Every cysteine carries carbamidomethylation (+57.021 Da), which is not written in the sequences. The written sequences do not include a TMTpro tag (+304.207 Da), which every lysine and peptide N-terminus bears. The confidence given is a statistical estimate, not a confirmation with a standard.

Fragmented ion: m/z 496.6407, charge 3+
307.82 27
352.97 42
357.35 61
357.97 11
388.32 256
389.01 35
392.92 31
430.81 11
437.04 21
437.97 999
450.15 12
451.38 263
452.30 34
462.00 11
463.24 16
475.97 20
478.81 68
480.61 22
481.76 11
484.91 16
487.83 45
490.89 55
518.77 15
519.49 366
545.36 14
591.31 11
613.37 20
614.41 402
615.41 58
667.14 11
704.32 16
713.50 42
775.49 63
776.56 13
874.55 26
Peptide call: SQALAVYK 0.99
Modified residues: only the fixed ones
Molecular formula: C56[13C]14H116N12[15N]4O18
Monoisotopic mass: 1486.9005 Da
Matched intensity: 86%
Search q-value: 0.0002
From protein: Anaphase-promoting complex subunit 1 (ANAPC1, Q9H1A4)
Labelled peaks: y1 = 451.38, y2 = 614.41, y2++ = 307.82, y3 = 713.50, y3++ = 357.35, y4++ = 392.92, b4++ = 352.97, b5 = 775.49, b5++ = 388.32, b6 = 874.55, b6++ = 437.97, b7++ = 519.49, y1 13C = 452.30, y2 13C = 615.41, b5 13C = 776.56

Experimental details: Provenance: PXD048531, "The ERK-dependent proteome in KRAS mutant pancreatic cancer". The sample analysed here came from Homo sapiens. Conditions of this sample: material: cultured cells; health: pancreatic ductal adenocarcinoma (KRAS mutant); extract: total peptides (global proteome); multiplexed conditions: SCH772984 1 uM vs vehicle (DMSO), 1 h and 24 h; fraction: 16. Enzyme: trypsin. Instrument = Orbitrap Fusion Lumos; fragmentation = CID. Fragment masses are of low resolution, good to about 0.5 m/z.